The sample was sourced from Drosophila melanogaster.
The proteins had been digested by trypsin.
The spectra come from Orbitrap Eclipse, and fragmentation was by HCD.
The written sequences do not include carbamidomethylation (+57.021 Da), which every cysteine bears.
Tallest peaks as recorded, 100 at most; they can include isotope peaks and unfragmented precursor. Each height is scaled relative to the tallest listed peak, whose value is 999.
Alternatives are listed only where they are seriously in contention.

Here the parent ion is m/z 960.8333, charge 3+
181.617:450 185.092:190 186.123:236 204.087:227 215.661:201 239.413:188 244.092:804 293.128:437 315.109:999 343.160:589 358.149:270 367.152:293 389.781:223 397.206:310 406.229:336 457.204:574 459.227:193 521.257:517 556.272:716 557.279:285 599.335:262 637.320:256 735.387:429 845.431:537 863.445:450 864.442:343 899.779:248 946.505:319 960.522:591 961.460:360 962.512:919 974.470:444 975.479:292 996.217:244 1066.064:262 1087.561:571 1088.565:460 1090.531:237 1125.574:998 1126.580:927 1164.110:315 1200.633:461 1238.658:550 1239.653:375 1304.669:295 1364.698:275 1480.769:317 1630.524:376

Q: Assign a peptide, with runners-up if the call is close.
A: NEVNVPCVKNFVELLYVQTLDASTK
Match probability: 99%

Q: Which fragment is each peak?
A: 244.092 (b2); 343.160 (b3); 406.229 (y4); 457.204 (b4); 521.257 (y5); 556.272 (b5); 557.279 (b5 isotope); 735.387 (y7); 845.431 (y8-18); 863.445 (y8); 864.442 (y8 isotope); 962.512 (y9); 1125.574 (y10); 1126.580 (y10 isotope); 1238.658 (y11); 1239.653 (y11 isotope)

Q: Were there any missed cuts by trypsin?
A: Yes: after K9 (1 in all).

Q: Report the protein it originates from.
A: Protein furry (fry, Q9VT28), residues 555 to 579.